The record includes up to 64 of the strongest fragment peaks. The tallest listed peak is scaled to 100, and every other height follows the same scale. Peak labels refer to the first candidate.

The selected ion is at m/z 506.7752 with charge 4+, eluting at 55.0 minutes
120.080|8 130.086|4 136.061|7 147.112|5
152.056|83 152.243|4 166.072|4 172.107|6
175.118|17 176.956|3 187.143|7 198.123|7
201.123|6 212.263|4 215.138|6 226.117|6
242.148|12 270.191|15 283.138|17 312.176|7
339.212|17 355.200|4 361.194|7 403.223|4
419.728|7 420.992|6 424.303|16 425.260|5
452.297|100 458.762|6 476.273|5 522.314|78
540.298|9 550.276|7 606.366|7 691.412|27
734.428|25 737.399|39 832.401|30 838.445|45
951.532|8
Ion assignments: y(1) at 175.118; int(LT-CO) at 187.143; int(QP-CO) at 198.123; int(LT) at 215.138; int(QP) at 226.117; int(QL) at 242.148; b(2) at 270.191; int(PGQ) at 283.138; y(2) at 312.176; b(3)-H3PO4 at 339.212; y(7)^2+ at 419.728; y(3) at 425.260; b(4)-H3PO4 at 452.297; y(8)^2+ at 476.273; y(4) at 522.314; y(10)^2+ at 540.298; b(4) at 550.276; b(6)-H3PO4 at 606.366; b(7)-H3PO4 at 734.428; y(6) at 737.399; b(7) at 832.401; y(7) at 838.445; y(8) at 951.532
First choice: RLS[Phospho]LPGQLGALTSQPLHR, 0.99
Chemical formula: C85H147N28O27P | Precursor mass error: -0.5 ppm | Explained intensity: 70% | Cleavages seen: 11 of 17 | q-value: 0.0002 | Organism: Homo sapiens

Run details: The specimen is from Homo sapiens. Experimental condition: material: cancer cell line. Proteins were subjected to digestion with trypsin. The peptides were measured on Q Exactive Plus.